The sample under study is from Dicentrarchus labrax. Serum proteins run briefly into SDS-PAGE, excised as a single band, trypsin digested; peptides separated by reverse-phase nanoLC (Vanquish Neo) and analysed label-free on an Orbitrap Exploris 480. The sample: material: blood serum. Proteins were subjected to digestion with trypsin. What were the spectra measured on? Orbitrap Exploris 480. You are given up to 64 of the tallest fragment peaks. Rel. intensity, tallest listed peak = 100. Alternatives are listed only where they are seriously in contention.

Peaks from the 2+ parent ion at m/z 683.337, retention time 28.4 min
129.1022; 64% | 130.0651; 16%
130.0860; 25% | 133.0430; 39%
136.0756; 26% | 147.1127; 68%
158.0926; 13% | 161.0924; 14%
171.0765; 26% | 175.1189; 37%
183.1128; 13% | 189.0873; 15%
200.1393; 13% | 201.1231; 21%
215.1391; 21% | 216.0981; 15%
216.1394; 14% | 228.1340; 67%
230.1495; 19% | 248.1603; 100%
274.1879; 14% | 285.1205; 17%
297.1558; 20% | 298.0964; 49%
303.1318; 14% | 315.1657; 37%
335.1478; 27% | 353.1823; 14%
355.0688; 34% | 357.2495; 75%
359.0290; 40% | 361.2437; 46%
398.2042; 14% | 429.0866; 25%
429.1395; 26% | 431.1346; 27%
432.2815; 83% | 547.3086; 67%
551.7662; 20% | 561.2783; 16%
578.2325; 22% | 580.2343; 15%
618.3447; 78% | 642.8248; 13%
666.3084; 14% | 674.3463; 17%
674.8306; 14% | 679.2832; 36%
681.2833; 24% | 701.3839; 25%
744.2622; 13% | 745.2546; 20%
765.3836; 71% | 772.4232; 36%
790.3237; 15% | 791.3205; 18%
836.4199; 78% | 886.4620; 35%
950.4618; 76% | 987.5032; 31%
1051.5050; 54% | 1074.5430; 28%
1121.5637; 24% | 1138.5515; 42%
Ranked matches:
* GGLSTNAM[+15.9949]AN[+0.9840]AITK, high
Elemental formula: C55H96N16O22S | Intensity explained: 62% | Protein: Inter-alpha-trypsin inhibitor heavy chain 3b, tandem duplicate 1 (LOC127372346, A0A8P4KPX1) | Protein positions: 185-198 | Protein's organism: Dicentrarchus labrax | Stretches of unproven order: G1-L3
Identified fragments:
129.1022 y1-18
130.0860 y1-17
147.1127 y1
161.0924 internal ST-28
171.0765 internal ST-18
183.1128 internal LS-18
189.0873 internal ST
200.1393 a3
201.1231 internal LS
215.1391 internal IT
216.0981 internal TN
228.1340 b3
230.1495 y2-18
248.1603 y2
285.1205 internal STN-18
297.1558 b4-18
303.1318 internal STN
315.1657 b4
361.2437 y3
398.2042 b5-18
432.2815 y4
547.3086 y5
618.3447 y6
674.8306 precursor-17^2
701.3839 y7-64
765.3836 y7
772.4232 y8-64
836.4199 y8
886.4620 y9-64
950.4618 y9
987.5032 y10-64
1051.5050 y10
1074.5430 y11-64